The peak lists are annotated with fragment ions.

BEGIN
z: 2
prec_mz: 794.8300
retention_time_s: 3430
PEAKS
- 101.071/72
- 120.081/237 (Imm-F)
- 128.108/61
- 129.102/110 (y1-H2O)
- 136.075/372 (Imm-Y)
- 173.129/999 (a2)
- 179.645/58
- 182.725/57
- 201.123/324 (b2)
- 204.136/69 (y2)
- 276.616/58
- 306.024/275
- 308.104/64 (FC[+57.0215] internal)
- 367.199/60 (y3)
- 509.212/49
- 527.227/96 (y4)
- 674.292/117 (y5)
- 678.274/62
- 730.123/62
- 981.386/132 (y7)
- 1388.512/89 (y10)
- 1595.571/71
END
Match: TVEDYFC[+57.0215]FC[+57.0215]YGK - 99%
Formula: C72H97N15O22S2; Error: +5.1 ppm; Bonds covered: 6 of 11; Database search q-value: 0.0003; Protein: General transcription factor II-I (GTF2I, P78347); Location: 115-126; Protein's organism: Homo sapiens; Neutral mass: 1587.645 Da

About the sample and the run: In terms of species, the sample is from Homo sapiens. Sample conditions: run type: fraction series; material: kidney cortex biopsy, pooled; fraction: gel slice 06. Protease for the digest: trypsin. Which instrument? Q Exactive HF.